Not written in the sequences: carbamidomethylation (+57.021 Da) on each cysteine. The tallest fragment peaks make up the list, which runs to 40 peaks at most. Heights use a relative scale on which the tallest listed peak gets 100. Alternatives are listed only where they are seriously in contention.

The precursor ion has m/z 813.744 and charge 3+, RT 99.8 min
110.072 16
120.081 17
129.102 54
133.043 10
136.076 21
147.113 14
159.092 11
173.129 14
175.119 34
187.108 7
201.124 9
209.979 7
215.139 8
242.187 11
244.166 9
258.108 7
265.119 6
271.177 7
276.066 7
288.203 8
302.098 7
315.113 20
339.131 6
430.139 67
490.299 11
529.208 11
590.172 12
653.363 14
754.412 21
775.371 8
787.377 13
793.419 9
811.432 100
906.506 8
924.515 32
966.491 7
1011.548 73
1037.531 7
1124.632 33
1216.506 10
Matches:
1) LKQQECPGCDVLSLGTYTTIR: 99%
Mods: only the fixed ones; Bonds covered: 12 of 20; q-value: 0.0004; Source protein: Alpha-1,6-mannosyl-glycoprotein 2-beta-N-acetylglucosaminyltransferase (Mgat2, Q921V5)
Interpreted peaks:
110.072 16 ?
120.081 17 ?
129.102 54 ?
133.043 10 Imm-C(cam)
136.076 21 Imm-Y
147.113 14 ?
159.092 11 ?
173.129 14 internal-LS-CO
175.119 34 y1
187.108 7 ?
201.124 9 internal-LS
209.979 7 ?
215.139 8 internal-TI
242.187 11 b2
244.166 9 ?
258.108 7 internal-QE
265.119 6 internal-TY
271.177 7 y2-NH3
276.066 7 internal-CD
288.203 8 y2
302.098 7 ?
315.113 20 internal-CPG
339.131 6 ?
430.139 67 internal-PGCD
490.299 11 y4
529.208 11 internal-PGCDV
590.172 12 ?
653.363 14 y5
754.412 21 y6
775.371 8 ?
787.377 13 b6
793.419 9 y7-H2O
811.432 100 y7
906.506 8 y8-H2O
924.515 32 y8
966.491 7 ?
1011.548 73 y9
1037.531 7 ?
1124.632 33 y10
1216.506 10 b10

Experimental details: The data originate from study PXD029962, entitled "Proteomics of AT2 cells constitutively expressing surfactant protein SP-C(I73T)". Organism(s): Mus musculus. Proteomic comparison of isolated lung alveolar type 2 cells from postnatal day 21 mice. Mice carry the surfactant protein C I73T knock-in mutation, with or without AT2-specific Emc3 deletion, and are compared with controls. The aim is to see how Emc3 loss changes the proteome altered by the mutation. Experimental condition: strain: C57BL/6J; material: isolated lung alveolar type 2 cells; genotype: wild type (WT/CreERT). Proteins were digested with trypsin. MS2 spectra: HCD, acquired on Q Exactive HF.